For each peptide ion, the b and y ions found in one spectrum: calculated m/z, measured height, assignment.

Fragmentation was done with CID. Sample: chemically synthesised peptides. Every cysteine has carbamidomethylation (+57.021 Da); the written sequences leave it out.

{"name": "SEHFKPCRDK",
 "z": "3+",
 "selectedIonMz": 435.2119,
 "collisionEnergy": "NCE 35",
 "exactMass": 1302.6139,
 "msms": [[131.574, 1, "y2²⁺"], [147.113, 7, "y1"], [217.082, 15, "b2"], [251.108, 1, "b4²⁺"], [262.140, 1, "y2"], [289.639, 1, "y4²⁺"], [315.156, 3, "b5²⁺"], [338.166, 9, "y5²⁺"], [354.141, 12, "b3"], [363.682, 86, "b6²⁺"], [402.213, 5, "y6²⁺"], [418.241, 9, "y3"], [443.697, 1, "b7²⁺"], [475.747, 20, "y7²⁺"], [501.209, 6, "b4"], [521.748, 2, "b8²⁺"], [544.277, 100, "y8²⁺"], [578.271, 3, "y4"], [579.261, 63, "b9²⁺"], [608.798, 4, "y9²⁺"], [629.304, 3, "b5"], [675.324, 10, "y5"], [726.357, 1, "b6"], [803.419, 3, "y6"], [950.488, 1, "y7"]]}

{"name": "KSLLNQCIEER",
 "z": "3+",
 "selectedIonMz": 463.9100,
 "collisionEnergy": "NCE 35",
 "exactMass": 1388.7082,
 "msms": [[165.113, 1, "b3²⁺"], [175.119, 3, "y1"], [216.134, 1, "b2"], [217.106, 2, "y3²⁺"], [221.655, 1, "b4²⁺"], [273.648, 11, "y4²⁺"], [278.676, 2, "b5²⁺"], [304.162, 12, "y2"], [329.218, 9, "b3"], [342.706, 29, "b6²⁺"], [353.663, 17, "y5²⁺"], [417.692, 19, "y6²⁺"], [422.721, 34, "b7²⁺"], [433.204, 100, "y3"], [442.302, 25, "b4"], [474.714, 14, "y7²⁺"], [479.263, 20, "b8²⁺"], [531.256, 6, "y8²⁺"], [543.784, 5, "b9²⁺"], [546.288, 59, "y4"], [556.345, 10, "b5"], [587.798, 5, "y9²⁺"], [608.306, 3, "b10²⁺"], [631.314, 2, "y10²⁺"], [684.404, 10, "b6"], [706.319, 28, "y5"], [834.377, 1, "y6"], [844.435, 8, "b7"], [948.420, 1, "y7"], [957.519, 2, "b8"], [1086.561, 1, "b9"]]}

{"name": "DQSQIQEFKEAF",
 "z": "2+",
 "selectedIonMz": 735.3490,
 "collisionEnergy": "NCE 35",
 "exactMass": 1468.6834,
 "msms": [[237.123, 2, "y2"], [244.093, 4, "b2"], [331.125, 1, "b3"], [366.166, 2, "y3"], [459.183, 3, "b4"], [494.261, 17, "y4"], [506.261, 1, "y8²⁺"], [552.770, 1, "b9²⁺"], [570.290, 2, "y9²⁺"], [572.267, 13, "b5"], [613.806, 1, "y10²⁺"], [617.291, 32, "b10²⁺"], [641.329, 11, "y5"], [652.810, 100, "b11²⁺"], [677.836, 1, "y11²⁺"], [700.326, 5, "b6"], [770.372, 9, "y6"], [829.369, 8, "b7"], [898.430, 12, "y7"], [976.437, 16, "b8"], [1011.515, 7, "y8"], [1104.532, 5, "b9"], [1139.573, 2, "y9"], [1226.605, 6, "y10"], [1233.575, 8, "b10"], [1304.612, 4, "b11"]]}

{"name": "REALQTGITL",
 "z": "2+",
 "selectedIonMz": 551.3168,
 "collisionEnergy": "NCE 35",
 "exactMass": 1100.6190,
 "msms": [[233.150, 43, "y2"], [286.151, 1, "b2"], [346.234, 1, "y3"], [350.193, 1, "b6²⁺"], [357.188, 1, "b3"], [378.704, 1, "b7²⁺"], [403.255, 2, "y4"], [435.246, 11, "b8²⁺"], [470.272, 8, "b4"], [485.769, 100, "b9²⁺"], [504.303, 10, "y5"], [598.331, 13, "b5"], [632.361, 5, "y6"], [699.378, 6, "b6"], [745.445, 1, "y7"], [756.400, 8, "b7"], [816.483, 1, "y8"], [869.484, 81, "b8"], [945.525, 1, "y9"], [970.532, 5, "b9"]]}

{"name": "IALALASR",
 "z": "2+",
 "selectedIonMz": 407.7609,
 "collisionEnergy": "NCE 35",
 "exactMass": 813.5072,
 "msms": [[185.128, 47, "b2"], [223.640, 4, "y4²⁺"], [259.158, 1, "y5²⁺"], [262.151, 12, "y2"], [298.213, 23, "b3"], [315.700, 1, "y6²⁺"], [333.188, 39, "y3"], [351.219, 1, "y7²⁺"], [369.250, 30, "b4"], [446.272, 55, "y4"], [482.334, 23, "b5"], [517.309, 55, "y5"], [553.371, 9, "b6"], [630.393, 100, "y6"], [640.403, 1, "b7"], [701.430, 14, "y7"]]}

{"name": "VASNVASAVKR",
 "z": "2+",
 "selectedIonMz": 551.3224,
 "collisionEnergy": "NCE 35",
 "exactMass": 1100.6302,
 "msms": [[171.113, 3, "b2"], [175.119, 5, "y1"], [258.145, 2, "b3"], [303.214, 5, "y2"], [316.198, 1, "y6²⁺"], [365.732, 2, "y7²⁺"], [372.188, 13, "b4"], [402.282, 7, "y3"], [422.754, 12, "y8²⁺"], [464.267, 1, "b10²⁺"], [466.270, 83, "y9²⁺"], [471.256, 17, "b5"], [473.319, 10, "y4"], [501.788, 36, "y10²⁺"], [542.293, 38, "b6"], [560.352, 27, "y5"], [629.325, 1, "b7"], [631.389, 100, "y6"], [700.362, 2, "b8"], [730.457, 19, "y7"], [799.431, 4, "b9"], [844.500, 9, "y8"], [927.526, 2, "b10"], [931.532, 18, "y9"], [1002.569, 2, "y10"]]}

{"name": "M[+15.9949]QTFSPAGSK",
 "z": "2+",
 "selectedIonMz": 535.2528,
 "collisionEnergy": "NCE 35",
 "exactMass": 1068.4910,
 "msms": [[230.132, 1, "y5²⁺"], [234.145, 2, "y2"], [276.101, 42, "b2"], [291.166, 6, "y3"], [347.182, 1, "y7²⁺"], [362.203, 2, "y4"], [377.149, 18, "b3"], [397.706, 1, "y8²⁺"], [459.256, 30, "y5"], [461.735, 1, "y9²⁺"], [524.217, 6, "b4"], [546.288, 34, "y6"], [611.249, 7, "b5"], [693.357, 60, "y7"], [708.302, 1, "b6"], [779.339, 2, "b7"], [794.404, 100, "y8"], [836.361, 1, "b8"], [922.463, 4, "y9"], [923.393, 4, "b9"]]}

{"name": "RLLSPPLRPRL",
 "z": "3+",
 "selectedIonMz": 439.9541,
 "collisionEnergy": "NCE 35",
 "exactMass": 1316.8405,
 "msms": [[132.102, 2, "y1"], [192.142, 1, "b3²⁺"], [193.132, 2, "y3²⁺"], [235.658, 1, "b4²⁺"], [270.192, 14, "b2"], [271.182, 3, "y4²⁺"], [284.184, 7, "b5²⁺"], [288.203, 2, "y2"], [327.724, 2, "y5²⁺"], [332.711, 7, "b6²⁺"], [376.250, 3, "y6²⁺"], [383.277, 24, "b3"], [385.256, 30, "y3"], [424.777, 25, "y7²⁺"], [467.303, 15, "b8²⁺"], [468.293, 23, "y8²⁺"], [470.309, 100, "b4"], [515.830, 9, "b9²⁺"], [524.835, 74, "y9²⁺"], [541.357, 2, "y4"], [567.361, 12, "b5"], [581.377, 49, "y10²⁺"], [654.441, 1, "y5"], [664.414, 3, "b6"], [751.494, 1, "y6"], [777.498, 4, "b7"], [848.547, 1, "y7"], [935.578, 1, "y8"], [1048.663, 1, "y9"], [1161.747, 1, "y10"]]}

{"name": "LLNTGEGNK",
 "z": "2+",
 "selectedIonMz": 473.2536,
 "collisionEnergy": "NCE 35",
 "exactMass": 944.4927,
 "msms": [[147.113, 6, "y1"], [224.114, 1, "y4²⁺"], [227.175, 27, "b2"], [261.156, 2, "y2"], [303.148, 2, "y6²⁺"], [318.177, 5, "y3"], [341.218, 10, "b3"], [360.170, 3, "y7²⁺"], [416.712, 16, "y8²⁺"], [442.266, 18, "b4"], [447.220, 7, "y4"], [499.287, 2, "b5"], [504.241, 16, "y5"], [605.289, 17, "y6"], [628.330, 4, "b6"], [685.352, 3, "b7"], [719.332, 100, "y7"], [799.394, 9, "b8"], [832.416, 8, "y8"]]}

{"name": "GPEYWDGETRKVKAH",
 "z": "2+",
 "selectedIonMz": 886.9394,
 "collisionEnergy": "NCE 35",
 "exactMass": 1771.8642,
 "msms": [[284.124, 3, "b3"], [355.209, 12, "y3"], [420.264, 1, "y7²⁺"], [447.187, 4, "b4"], [454.277, 5, "y4"], [513.296, 7, "y9²⁺"], [582.372, 4, "y5"], [633.267, 9, "b5"], [660.304, 2, "b11²⁺"], [663.849, 5, "y11²⁺"], [709.839, 20, "b12²⁺"], [738.473, 4, "y6"], [745.381, 38, "y12²⁺"], [748.294, 43, "b6"], [773.886, 38, "b13²⁺"], [805.315, 1, "b7"], [809.405, 100, "b14²⁺"], [809.902, 100, "y13²⁺"], [839.521, 26, "y7"], [858.429, 5, "y14²⁺"], [934.358, 2, "b8"], [968.564, 2, "y8"], [1025.585, 80, "y9"], [1140.612, 14, "y10"], [1191.506, 9, "b10"], [1319.601, 7, "b11"], [1326.691, 8, "y11"], [1418.670, 18, "b12"], [1489.755, 3, "y12"], [1546.765, 15, "b13"], [1617.802, 12, "b14"], [1618.797, 13, "y13"]]}

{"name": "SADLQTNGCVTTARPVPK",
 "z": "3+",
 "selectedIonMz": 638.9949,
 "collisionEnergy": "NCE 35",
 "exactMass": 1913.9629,
 "msms": [[244.166, 1, "y2"], [274.103, 20, "b3"], [334.216, 1, "y6²⁺"], [343.234, 1, "y3"], [387.187, 13, "b4"], [435.264, 2, "y8²⁺"], [440.287, 1, "y4"], [484.798, 2, "y9²⁺"], [515.246, 9, "b5"], [564.813, 3, "y10²⁺"], [593.324, 9, "y11²⁺"], [596.388, 3, "y5"], [616.294, 6, "b6"], [650.346, 25, "y12²⁺"], [667.425, 1, "y6"], [700.869, 58, "y13²⁺"], [730.337, 1, "b7"], [738.349, 1, "b14²⁺"], [764.899, 100, "y14²⁺"], [768.473, 1, "y7"], [787.358, 1, "b8"], [821.441, 30, "y15²⁺"], [836.410, 3, "b16²⁺"], [878.954, 72, "y16²⁺"], [884.936, 1, "b17²⁺"], [914.473, 1, "y17²⁺"], [947.389, 1, "b9"], [968.589, 1, "y9"], [1046.457, 1, "b10"], [1128.619, 1, "y10"], [1147.505, 1, "b11"], [1185.641, 1, "y11"]]}